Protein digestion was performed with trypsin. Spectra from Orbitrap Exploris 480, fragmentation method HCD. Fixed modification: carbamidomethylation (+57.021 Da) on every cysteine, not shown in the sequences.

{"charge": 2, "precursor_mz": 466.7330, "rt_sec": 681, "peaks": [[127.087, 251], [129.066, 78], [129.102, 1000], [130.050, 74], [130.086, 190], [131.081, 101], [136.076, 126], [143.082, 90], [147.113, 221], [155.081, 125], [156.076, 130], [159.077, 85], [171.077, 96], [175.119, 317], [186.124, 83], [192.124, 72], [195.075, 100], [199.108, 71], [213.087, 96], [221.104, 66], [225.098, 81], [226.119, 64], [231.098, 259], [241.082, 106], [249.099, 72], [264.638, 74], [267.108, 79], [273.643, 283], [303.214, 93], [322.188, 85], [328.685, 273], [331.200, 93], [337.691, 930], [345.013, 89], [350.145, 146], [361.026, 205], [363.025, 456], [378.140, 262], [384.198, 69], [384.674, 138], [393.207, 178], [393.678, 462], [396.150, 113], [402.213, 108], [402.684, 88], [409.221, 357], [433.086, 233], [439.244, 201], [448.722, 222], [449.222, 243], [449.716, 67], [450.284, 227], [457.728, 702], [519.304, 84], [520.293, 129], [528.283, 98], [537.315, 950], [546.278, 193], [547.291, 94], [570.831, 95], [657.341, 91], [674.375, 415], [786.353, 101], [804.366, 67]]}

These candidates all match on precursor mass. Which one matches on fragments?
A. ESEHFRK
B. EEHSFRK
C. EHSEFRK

Candidate B. Matches among the b and y ions: 6 for A, 10 for B and 7 for C.

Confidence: very high
Annotation:
y1: 147.113
y2: 303.214
y3: 450.284
y4: 537.315
y5: 674.375
y5^2: 337.691
y6^2: 402.213
b3: 396.150
b6: 786.353
b6^2: 393.678
y1-H2O: 129.102
y1-NH3: 130.086
y4-H2O: 519.304
y4-NH3: 520.293
y5-NH3: 657.341
y5-H2O^2: 328.685
y6-H2O^2: 393.207
b2-H2O: 241.082
b3-H2O: 378.140
b6-H2O^2: 384.674
a2: 231.098
prec-H2O^2: 457.728
int(HS): 225.098
int(EH-H2O): 249.099
int(EH): 267.108